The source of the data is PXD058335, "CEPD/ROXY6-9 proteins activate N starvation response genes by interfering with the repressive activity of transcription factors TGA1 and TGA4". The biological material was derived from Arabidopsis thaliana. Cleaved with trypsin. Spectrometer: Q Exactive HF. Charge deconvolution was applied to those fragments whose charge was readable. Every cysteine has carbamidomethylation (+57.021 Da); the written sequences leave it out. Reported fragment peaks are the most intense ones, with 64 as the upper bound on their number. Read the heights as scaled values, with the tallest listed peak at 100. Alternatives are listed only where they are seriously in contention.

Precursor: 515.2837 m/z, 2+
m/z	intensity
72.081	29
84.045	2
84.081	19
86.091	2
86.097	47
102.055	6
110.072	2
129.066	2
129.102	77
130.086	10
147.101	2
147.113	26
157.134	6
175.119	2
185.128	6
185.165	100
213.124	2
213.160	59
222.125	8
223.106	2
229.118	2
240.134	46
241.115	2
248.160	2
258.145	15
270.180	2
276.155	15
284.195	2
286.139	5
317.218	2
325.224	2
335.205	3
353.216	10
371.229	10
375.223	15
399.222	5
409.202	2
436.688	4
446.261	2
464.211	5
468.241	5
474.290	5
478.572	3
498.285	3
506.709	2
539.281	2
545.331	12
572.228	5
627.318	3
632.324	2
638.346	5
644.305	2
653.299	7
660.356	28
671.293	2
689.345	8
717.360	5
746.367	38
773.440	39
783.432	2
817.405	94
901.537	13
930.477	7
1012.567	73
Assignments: y1 147.11, y3 317.22, y4 446.26, y6 632.32, y7 689.35, y8 746.37, y9 817.41, y9(2+) 409.20, b2 213.16, b3 284.20, y1-H2O 129.10, y1-NH3 130.09, a2 185.17, int. AG 129.07, int. LA-CO 157.13, int. LA 185.13, immonium V 72.08, immonium E-H2O 84.05, immonium K-NH3 84.08, immonium L/I 86.10, immonium E 102.06
Leading candidate: VLAGGGEEAVK
P(correct): 99%
Modifications: none; Elemental formula: C44H76N12O16; Observed mass: 1028.553 Da; Stretches of unproven order: V1-L2, G6-E7, A9-V10